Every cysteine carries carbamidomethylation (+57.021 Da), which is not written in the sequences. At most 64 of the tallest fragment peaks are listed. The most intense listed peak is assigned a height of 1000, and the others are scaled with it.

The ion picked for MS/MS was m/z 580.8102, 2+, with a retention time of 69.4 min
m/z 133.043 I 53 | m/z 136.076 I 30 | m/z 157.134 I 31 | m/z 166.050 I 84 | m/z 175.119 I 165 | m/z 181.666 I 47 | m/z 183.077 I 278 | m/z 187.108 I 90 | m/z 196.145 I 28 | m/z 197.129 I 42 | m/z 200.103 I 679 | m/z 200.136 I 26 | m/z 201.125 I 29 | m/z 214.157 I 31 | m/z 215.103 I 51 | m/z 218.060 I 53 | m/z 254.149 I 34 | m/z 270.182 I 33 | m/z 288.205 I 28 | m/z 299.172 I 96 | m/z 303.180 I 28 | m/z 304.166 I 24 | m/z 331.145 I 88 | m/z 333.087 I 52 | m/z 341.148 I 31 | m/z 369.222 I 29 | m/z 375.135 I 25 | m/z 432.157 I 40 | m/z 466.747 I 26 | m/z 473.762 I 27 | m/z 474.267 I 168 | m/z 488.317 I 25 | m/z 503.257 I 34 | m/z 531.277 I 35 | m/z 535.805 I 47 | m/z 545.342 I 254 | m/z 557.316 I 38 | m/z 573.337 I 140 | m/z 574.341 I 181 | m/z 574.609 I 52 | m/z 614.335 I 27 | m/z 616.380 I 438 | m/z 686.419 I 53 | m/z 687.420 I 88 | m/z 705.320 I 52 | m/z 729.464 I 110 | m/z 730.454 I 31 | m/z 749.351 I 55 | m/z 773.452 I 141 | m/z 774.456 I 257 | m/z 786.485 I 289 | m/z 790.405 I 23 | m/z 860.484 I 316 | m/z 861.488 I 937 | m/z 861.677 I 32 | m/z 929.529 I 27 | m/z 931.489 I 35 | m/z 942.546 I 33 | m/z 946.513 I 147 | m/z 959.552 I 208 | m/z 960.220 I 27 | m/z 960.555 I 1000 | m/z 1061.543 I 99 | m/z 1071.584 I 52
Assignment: VDCGLAGTVLR, probability 0.99
Modifications: only the fixed ones
Explained intensity: 26%
Bond coverage: 9 of 10
Source protein: 3-phosphoshikimate 1-carboxyvinyltransferase (aroA, P9WPY5)
Residues: 90-100
Organism: Mycobacterium tuberculosis
Precursor neutral mass: 1159.606 Da
Peak annotations:
m/z 133.043 I 53 immonium C(cam) | m/z 136.076 I 30 none | m/z 157.134 I 31 none | m/z 166.050 I 84 none | m/z 175.119 I 165 y1 | m/z 181.666 I 47 none | m/z 183.077 I 278 none | m/z 187.108 I 90 a2 | m/z 196.145 I 28 none | m/z 197.129 I 42 none | m/z 200.103 I 679 none | m/z 200.136 I 26 none | m/z 201.125 I 29 none | m/z 214.157 I 31 none | m/z 215.103 I 51 b2 | m/z 218.060 I 53 none | m/z 254.149 I 34 none | m/z 270.182 I 33 none | m/z 288.205 I 28 y2 | m/z 299.172 I 96 none | m/z 303.180 I 28 none | m/z 304.166 I 24 none | m/z 331.145 I 88 int CGL | m/z 333.087 I 52 int DCG | m/z 341.148 I 31 none | m/z 369.222 I 29 none | m/z 375.135 I 25 b3 | m/z 432.157 I 40 b4 | m/z 466.747 I 26 none | m/z 473.762 I 27 y9^2 | m/z 474.267 I 168 none | m/z 488.317 I 25 y4 | m/z 503.257 I 34 none | m/z 531.277 I 35 y10^2 | m/z 535.805 I 47 none | m/z 545.342 I 254 y5 | m/z 557.316 I 38 none | m/z 573.337 I 140 none | m/z 574.341 I 181 none | m/z 574.609 I 52 none | m/z 614.335 I 27 none | m/z 616.380 I 438 y6 | m/z 686.419 I 53 none | m/z 687.420 I 88 none | m/z 705.320 I 52 none | m/z 729.464 I 110 y7 | m/z 730.454 I 31 none | m/z 749.351 I 55 none | m/z 773.452 I 141 none | m/z 774.456 I 257 none | m/z 786.485 I 289 y8 | m/z 790.405 I 23 none | m/z 860.484 I 316 none | m/z 861.488 I 937 none | m/z 861.677 I 32 none | m/z 929.529 I 27 none | m/z 931.489 I 35 none | m/z 942.546 I 33 none | m/z 946.513 I 147 y9 | m/z 959.552 I 208 none | m/z 960.220 I 27 none | m/z 960.555 I 1000 none | m/z 1061.543 I 99 y10 | m/z 1071.584 I 52 none
Probably mixed in: AQVSSIVGLER, 2+, precursor 579.83. Ions: 200.103 b2 | 299.172 b3 | 474.267 y4 | 573.337 y5 | 686.419 y6 | 773.452 y7 | 860.484 y8 | 959.552 y9

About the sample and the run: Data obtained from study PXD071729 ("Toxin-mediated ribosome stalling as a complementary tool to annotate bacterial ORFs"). Sample source (organism): Mycobacterium tuberculosis H37Rv. Digested with trypsin. Analysis was carried out on Orbitrap Eclipse.